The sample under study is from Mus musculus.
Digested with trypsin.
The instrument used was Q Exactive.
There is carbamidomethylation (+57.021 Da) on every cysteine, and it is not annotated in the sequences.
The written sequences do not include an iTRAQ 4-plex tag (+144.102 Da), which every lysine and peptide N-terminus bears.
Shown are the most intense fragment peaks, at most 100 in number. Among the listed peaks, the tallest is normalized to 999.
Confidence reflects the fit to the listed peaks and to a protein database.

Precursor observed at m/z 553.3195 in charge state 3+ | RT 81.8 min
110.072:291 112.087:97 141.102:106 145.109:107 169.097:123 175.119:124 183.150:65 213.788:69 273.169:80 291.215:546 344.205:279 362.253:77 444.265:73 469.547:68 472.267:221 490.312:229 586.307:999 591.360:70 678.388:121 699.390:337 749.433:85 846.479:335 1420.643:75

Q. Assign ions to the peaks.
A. 141.102 = internal-PA-CO, 145.109 = whole tag, 169.097 = internal-PA, 273.169 = b2, 291.215 = y1, 344.205 = b3, 362.253 = y2, 472.267 = b4, 490.312 = y4, 586.307 = b5, 591.360 = y5, 678.388 = y6, 699.390 = b6, 749.433 = y7, 846.479 = y8

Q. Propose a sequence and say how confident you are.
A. GAAQNIIPASTGAAK
P(correct): 0.99

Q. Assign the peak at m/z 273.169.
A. m/z 273.169 represents b2, namely the first 2 residues (GA), charge 1+.

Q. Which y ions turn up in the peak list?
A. y1, y2, y4, y5, y6, y7 and y8.

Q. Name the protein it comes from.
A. Glyceraldehyde-3-phosphate dehydrogenase (Gapdh, P16858), residues 199 to 213 (other genes whose proteins hold it: 5).

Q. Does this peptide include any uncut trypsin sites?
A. No site was missed.